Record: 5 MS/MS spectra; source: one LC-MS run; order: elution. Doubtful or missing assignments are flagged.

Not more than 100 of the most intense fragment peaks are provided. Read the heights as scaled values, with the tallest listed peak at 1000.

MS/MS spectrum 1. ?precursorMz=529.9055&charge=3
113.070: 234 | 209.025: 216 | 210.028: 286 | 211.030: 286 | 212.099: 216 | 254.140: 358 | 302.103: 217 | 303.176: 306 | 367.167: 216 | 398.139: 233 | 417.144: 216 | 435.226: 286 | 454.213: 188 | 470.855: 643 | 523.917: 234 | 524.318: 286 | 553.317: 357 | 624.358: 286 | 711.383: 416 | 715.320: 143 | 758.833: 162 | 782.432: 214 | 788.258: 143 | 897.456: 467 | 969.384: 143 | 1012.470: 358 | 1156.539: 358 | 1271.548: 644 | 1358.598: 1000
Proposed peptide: ASASN(+0.98)GSDDASAHIQR (prob. 90%)
PTMs: deamidation on N5
Mass error: +1.6 ppm
Fragment matches: {"y2": 303.176, "y4": 553.317, "y5": 624.358, "y6": 711.383, "y14²⁺": 715.320, "y15²⁺": 758.833, "y7": 782.432, "b9-H2O": 788.258, "y8": 897.456, "y9": 1012.470, "y11": 1156.539, "y12": 1271.548, "y13": 1358.598}

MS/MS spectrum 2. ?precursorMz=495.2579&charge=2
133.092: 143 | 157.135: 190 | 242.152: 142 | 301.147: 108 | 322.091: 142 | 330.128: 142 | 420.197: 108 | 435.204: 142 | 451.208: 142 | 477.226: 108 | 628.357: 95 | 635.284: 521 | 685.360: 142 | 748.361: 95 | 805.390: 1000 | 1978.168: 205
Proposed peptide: ALGIAEEMR (prob. 99%)
PTMs: none
Mass error: +0.1 ppm
Fragment matches: {"a2": 157.135, "b3": 242.152, "y3": 435.204, "y5": 635.284, "y6": 748.361, "y7": 805.390}

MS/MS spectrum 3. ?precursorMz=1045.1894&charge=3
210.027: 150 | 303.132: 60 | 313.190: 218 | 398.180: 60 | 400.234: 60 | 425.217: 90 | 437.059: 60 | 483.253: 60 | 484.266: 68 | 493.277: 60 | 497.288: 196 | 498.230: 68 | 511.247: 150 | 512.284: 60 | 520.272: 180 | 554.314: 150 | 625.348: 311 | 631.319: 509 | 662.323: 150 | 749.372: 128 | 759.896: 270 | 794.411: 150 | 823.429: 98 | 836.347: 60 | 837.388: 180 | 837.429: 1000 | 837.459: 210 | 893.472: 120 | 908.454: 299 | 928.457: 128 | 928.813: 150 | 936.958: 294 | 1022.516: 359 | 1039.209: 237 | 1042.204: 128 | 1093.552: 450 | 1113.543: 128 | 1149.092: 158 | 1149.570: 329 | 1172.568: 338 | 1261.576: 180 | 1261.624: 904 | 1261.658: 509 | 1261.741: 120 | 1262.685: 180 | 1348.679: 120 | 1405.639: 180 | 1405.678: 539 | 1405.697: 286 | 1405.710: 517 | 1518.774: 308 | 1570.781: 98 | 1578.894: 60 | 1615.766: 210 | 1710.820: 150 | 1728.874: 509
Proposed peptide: FSDPSKPN(+0.98)GQIWTGVIGSPAANAPDAGPPQR (prob. 80%)
Fragment matches: {"int PSK": 313.190, "y3": 400.234, "int PAANA": 425.217, "y4": 497.288, "y5": 554.314, "y6": 625.348, "y13²⁺": 631.319, "b6": 662.323, "y16²⁺": 759.896, "y8": 837.429, "y9": 908.454, "b18-NH3²⁺": 928.457, "y28³⁺": 928.813, "b18²⁺": 936.958, "y10": 1022.516, "precursor-H2O³⁺": 1039.209, "y11": 1093.552, "b22²⁺": 1113.543, "b23²⁺": 1149.092, "b11": 1172.568, "y13": 1261.624, "y14": 1348.679, "y15": 1405.678, "y16": 1518.774, "b15": 1615.766, "b16-H2O": 1710.820, "b16": 1728.874}

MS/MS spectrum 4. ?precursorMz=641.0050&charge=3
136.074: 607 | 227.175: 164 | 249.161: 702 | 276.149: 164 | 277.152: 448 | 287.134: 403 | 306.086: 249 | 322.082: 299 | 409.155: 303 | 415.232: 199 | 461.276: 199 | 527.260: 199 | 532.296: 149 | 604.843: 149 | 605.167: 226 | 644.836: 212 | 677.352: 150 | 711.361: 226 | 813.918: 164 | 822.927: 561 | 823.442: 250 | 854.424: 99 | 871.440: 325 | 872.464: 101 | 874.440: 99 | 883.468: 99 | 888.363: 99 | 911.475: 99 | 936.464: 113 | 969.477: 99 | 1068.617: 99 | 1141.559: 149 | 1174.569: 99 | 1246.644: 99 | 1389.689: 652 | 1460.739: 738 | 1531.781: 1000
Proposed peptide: YLLAATFGNVHGVYKPGN (prob. 99%)
PTMs: none
Mass error: +2.0 ppm
Fragment matches: {"imm. Y": 136.074, "int LL": 227.175, "a2": 249.161, "b2": 277.152, "y3": 287.134, "y4": 415.232, "b4": 461.276, "y12²⁺": 644.836, "y6": 677.352, "y16-H2O²⁺": 813.918, "y16²⁺": 822.927, "y8-NH3": 854.424, "y8": 871.440, "y11": 1141.559, "y13": 1389.689, "y14": 1460.739, "y15": 1531.781}

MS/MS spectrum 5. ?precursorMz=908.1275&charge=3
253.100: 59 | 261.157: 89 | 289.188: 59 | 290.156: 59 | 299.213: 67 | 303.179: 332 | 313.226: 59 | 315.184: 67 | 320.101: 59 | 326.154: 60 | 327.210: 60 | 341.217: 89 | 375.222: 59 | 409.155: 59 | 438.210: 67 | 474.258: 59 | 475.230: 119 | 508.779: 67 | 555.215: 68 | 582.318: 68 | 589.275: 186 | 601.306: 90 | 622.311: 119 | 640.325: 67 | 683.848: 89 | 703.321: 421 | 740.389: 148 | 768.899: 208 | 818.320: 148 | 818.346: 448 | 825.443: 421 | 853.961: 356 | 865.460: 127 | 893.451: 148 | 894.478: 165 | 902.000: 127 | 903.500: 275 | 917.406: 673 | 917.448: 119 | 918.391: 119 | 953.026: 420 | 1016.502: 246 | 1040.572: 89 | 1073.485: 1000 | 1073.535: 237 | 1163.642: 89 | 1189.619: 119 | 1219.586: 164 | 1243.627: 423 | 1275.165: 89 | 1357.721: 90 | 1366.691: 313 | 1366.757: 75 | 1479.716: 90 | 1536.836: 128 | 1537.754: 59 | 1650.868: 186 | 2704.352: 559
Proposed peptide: SGGGSPTVHIGPTAFLGLGVVDNNGN(+0.98)GAR (prob. 85%)
PTMs: deamidation on N26
Mass error: +5.0 ppm
Fragment matches: {"y3": 303.179, "y5": 475.230, "y6": 589.275, "b14-H2O²⁺": 601.306, "y13²⁺": 622.311, "b15²⁺": 683.848, "y7": 703.321, "b16²⁺": 740.389, "b17²⁺": 768.899, "y8": 818.346, "b18²⁺": 825.443, "b19²⁺": 853.961, "a10": 865.460, "b10": 893.451, "b20-H2O²⁺": 894.478, "b20²⁺": 903.500, "y9": 917.406, "b21²⁺": 953.026, "y10": 1016.502, "y11": 1073.485, "y13": 1243.627, "b15": 1366.691}

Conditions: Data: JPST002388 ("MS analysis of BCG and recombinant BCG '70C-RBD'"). Sample conditions: organism: Mycobacterium bovis BCG; medium: Sauton medium; extract: SDS-PAGE gel band, in-gel trypsin digest. Proteolysis was carried out with trypsin. Data were collected on TripleTOF 5600.